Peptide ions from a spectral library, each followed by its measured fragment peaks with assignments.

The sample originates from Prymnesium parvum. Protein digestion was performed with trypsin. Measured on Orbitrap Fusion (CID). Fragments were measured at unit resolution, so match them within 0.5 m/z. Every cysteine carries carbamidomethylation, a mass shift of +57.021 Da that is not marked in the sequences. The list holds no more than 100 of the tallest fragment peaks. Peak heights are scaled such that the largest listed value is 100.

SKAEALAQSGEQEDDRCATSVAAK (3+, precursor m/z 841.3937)
269.22  4 <b3-H2O>
272.20  4
287.28  4 <b3>
342.24  4
357.23  5
385.12  6
388.32  3 <y4>
398.12  4
400.23  4
416.32  5 <b4>
428.22  4
442.24  6
457.20  4
469.20  7
475.24  3 <y5>
482.37  6
487.36  7 <b5>
513.99  4
539.72  11 <y10++>
540.11  4
540.45  5
582.30  14 <b6-H2O>
583.28  3
600.40  20 <b6>
601.27  8 <b6 iso1>
653.55  3
671.45  21 <b7>
672.38  6 <b7 iso1>
700.28  3
725.89  4 <y13++>
743.56  3
770.21  4
777.33  6
782.45  5
790.29  7
790.74  4
797.04  3
799.48  23 <b8>
799.93  4
800.49  7
807.11  4
808.41  16
809.61  4
811.47  3
813.41  4
818.83  10 <y15++>
819.47  25
823.38  7
823.71  6
832.90  6
853.86  3
854.31  3
862.39  12 <y16++>
862.93  37
863.47  5
886.34  6
917.39  5
917.94  5
918.27  7
918.79  5
926.36  12 <y17++ or b10-NH3>
926.93  10
927.29  11
953.06  3
954.01  4
961.53  4
961.92  25 <y18++>
962.49  60
963.03  8
963.37  4
963.76  5
964.63  3
991.45  4
1007.72  3
1018.51  26 <y19++>
1019.03  43
1019.84  4
1044.95  3
1045.62  4
1053.98  10 <y20++>
1054.43  20
1054.82  39
1068.09  4 <b20++>
1072.51  7 <b11>
1079.31  3
1118.17  9
1118.90  40 <y21++>
1119.52  10
1153.43  4
1154.02  31
1154.53  100 <y22++>
1154.98  26
1167.55  7
1189.04  17
1194.66  5
1198.37  7
1444.63  7 <b14>
1445.66  5 <b14 iso1>
1559.64  4 <b15>
1560.88  4
Confidence: near certain